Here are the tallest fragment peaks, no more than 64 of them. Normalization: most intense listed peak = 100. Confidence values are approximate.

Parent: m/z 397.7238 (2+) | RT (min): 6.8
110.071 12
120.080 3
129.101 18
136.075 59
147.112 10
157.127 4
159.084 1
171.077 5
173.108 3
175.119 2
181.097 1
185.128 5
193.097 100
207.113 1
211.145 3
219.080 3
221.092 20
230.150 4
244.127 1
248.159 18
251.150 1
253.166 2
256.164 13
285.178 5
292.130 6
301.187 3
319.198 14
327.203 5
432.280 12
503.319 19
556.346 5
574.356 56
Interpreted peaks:
129.101	y1-H2O
136.075	immonium Y
147.112	y1
185.128	int. AL
193.097	a2
221.092	b2
230.150	y2-H2O
248.159	y2
256.164	int. AAL
292.130	b3
301.187	y3-H2O
319.198	y3
327.203	int. AALA
432.280	y4
503.319	y5
556.346	y6-H2O
574.356	y6
Candidate peptides:
  GYAALATK	0.99
Modified residues: none; Precursor error: -0.4 ppm; Bonds covered: 6 of 7; Stretches of unproven order: G1-Y2

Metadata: The digesting enzyme was trypsin.